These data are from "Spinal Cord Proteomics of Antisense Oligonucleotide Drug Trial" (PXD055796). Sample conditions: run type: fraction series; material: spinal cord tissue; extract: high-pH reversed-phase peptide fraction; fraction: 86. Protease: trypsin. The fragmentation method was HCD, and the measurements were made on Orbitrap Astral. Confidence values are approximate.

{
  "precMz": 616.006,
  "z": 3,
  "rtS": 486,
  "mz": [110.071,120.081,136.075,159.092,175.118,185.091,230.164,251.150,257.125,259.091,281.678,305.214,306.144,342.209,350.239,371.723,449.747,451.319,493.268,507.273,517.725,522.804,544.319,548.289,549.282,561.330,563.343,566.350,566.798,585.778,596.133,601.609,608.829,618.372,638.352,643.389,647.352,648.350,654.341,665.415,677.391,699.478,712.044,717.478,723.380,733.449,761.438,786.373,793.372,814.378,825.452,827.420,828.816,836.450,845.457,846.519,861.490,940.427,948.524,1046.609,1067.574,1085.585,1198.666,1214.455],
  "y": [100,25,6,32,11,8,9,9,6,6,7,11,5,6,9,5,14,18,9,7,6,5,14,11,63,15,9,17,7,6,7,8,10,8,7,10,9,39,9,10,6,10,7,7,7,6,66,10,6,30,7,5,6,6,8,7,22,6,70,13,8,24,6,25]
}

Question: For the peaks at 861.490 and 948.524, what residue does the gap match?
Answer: The peaks are 87.034 apart, matching serine (S) with residue mass 87.032.

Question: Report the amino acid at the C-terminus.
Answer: Arginine, written R.

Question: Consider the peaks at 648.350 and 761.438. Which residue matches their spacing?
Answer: Gap: 113.088 | Match: leucine or isoleucine (L/I) | Residue mass: 113.084

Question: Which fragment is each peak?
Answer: 175.12 = y1 +R; 544.32 = y4 +QQL; 643.39 = y5 +V; 861.49 = y7 +FA; 948.52 = y8 +S; 1085.59 = y9 +H; 1198.67 = y10 +L; 549.28 = b2 +(+304.21)-ED; 648.35 = b3 +V; 761.44 = b4 +L; 449.75 = b5^2 +H; 493.27 = b6^2 +S; 566.80 = b7^2 +F; 836.45 = b12^2; 1067.57 = y9-H2O; 251.15 = internal LH; 257.13 = internal QQ; 306.14 = internal SFA; 110.07 = imm H; 120.08 = imm F; 305.21 = intact tag

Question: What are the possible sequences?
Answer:
1. (+304.21)-EDVLHSFAVQQLR, very strong

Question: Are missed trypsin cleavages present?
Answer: Missed sites: 0.